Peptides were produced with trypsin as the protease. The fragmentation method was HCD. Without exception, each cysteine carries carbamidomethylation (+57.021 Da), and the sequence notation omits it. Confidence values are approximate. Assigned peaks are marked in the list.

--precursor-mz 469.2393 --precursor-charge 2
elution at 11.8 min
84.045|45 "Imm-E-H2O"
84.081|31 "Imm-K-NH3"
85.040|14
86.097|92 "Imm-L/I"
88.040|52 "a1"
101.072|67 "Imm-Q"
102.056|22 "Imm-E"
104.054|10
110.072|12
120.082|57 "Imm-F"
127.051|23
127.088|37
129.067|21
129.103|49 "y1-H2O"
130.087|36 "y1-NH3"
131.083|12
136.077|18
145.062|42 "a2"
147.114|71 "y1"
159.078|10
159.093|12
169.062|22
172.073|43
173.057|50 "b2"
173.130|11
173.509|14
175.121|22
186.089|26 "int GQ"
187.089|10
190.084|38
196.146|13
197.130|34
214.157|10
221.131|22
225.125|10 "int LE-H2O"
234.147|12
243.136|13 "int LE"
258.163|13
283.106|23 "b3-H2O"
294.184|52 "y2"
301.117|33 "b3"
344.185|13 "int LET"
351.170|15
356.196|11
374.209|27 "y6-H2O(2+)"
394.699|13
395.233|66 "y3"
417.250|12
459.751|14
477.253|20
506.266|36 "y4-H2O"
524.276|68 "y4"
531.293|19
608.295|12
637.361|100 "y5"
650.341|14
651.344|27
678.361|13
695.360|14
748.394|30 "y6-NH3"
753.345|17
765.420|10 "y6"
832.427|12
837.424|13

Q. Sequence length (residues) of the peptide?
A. Residues: 8.

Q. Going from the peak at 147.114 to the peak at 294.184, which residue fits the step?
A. That is a gap of 147.070, so it matches phenylalanine (F) (residue mass 147.068).

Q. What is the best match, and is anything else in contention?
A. {"DGQLETFK": 0.99}

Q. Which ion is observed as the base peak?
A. At m/z 637.361 the ion is y5, which denotes the last 5 residues (LETFK), charge 1+.

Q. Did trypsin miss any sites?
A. No.

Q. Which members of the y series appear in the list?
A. y1, y2, y3, y4, y5 and y6.

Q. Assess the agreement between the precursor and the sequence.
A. That is an error of +9.4 ppm, since the calculated m/z is 469.2349.